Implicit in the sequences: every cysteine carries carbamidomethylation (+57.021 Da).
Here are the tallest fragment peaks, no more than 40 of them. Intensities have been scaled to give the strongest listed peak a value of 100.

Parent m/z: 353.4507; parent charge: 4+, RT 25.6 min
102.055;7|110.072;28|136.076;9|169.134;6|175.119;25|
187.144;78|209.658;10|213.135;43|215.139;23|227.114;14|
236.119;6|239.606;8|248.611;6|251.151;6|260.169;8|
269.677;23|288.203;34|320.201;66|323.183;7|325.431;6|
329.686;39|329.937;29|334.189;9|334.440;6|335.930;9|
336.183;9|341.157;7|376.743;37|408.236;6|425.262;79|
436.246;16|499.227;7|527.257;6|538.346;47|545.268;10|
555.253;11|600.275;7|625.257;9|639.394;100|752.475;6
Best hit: NERGTTITLHLR, near certain
Modifications: none
Calculated monoisotopic mass: 1409.7739 Da
Intensity explained: 71%
Bonds covered: 6 of 11
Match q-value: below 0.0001
Precursor neutral mass: 1409.774 Da
Stretches of unproven order: N1-T6
Explained peaks: [(175.119, "y1+"), (288.203, "y2+"), (425.262, "y3+"), (213.135, "y3++"), (538.346, "y4+"), (269.677, "y4++"), (639.394, "y5+"), (320.201, "y5++"), (752.475, "y6+"), (376.743, "y6++"), (408.236, "y3-NH3+"), (187.144, "internal TI-CO"), (215.139, "internal TI"), (251.151, "internal LH"), (102.055, "immonium E"), (110.072, "immonium H")]

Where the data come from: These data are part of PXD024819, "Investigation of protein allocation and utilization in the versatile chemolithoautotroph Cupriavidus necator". Biological source: Cupriavidus necator H16. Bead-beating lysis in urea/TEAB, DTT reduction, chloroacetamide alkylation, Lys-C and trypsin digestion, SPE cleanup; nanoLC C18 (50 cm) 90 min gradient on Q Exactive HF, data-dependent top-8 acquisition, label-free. The sample: strain: H16 (DSM 428); genome: GCA_000009285.2; material: whole cells; setting: chemostat steady state; medium: minimal medium, ammonium limitation (fructose carbon source); dilution rate: 0.20 per hour. Peptides were produced with trypsin as the protease. The instrument was Q Exactive HF, and the fragmentation method was HCD.